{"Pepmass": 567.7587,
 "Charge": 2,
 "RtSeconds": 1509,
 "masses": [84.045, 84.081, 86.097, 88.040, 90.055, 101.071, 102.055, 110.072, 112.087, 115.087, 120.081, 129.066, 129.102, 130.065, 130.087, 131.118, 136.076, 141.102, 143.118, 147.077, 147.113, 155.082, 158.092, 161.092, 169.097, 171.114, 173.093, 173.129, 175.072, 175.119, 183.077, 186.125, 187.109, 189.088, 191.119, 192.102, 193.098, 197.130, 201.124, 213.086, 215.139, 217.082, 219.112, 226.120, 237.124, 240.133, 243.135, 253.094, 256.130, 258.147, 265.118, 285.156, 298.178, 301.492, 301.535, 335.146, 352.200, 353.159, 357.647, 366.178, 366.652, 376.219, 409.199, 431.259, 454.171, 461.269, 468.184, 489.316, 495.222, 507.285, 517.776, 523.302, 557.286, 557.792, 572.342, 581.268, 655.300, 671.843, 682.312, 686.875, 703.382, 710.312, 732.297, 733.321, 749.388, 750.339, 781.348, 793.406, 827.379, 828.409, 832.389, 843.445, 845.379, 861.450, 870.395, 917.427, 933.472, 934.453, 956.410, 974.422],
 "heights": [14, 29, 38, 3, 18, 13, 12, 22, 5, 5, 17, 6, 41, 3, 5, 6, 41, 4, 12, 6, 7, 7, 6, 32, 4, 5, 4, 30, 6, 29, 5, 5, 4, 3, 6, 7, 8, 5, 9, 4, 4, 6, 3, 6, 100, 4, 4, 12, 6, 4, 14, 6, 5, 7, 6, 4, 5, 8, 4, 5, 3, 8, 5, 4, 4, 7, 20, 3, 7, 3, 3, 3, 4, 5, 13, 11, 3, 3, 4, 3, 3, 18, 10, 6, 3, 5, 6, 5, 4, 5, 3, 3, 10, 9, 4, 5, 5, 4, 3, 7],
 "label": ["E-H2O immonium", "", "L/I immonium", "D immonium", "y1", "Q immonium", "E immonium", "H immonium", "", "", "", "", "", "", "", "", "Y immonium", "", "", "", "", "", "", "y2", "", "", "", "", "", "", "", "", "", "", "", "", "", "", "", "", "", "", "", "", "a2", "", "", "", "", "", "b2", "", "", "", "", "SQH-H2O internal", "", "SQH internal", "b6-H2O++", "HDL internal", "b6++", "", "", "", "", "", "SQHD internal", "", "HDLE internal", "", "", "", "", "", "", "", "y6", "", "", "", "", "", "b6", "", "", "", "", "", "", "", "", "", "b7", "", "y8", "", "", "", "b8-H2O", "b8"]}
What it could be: {"TYSQHDLEAA": "60%", "something unlisted": "40%"}

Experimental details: Source species: Streptomyces peucetius subsp. caesius. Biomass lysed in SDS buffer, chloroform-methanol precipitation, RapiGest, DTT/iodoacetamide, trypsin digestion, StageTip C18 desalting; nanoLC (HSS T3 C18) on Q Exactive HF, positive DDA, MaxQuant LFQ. Protease for the digest: trypsin. Mass spectrometer: Q Exactive HF. Fragmentation method: HCD.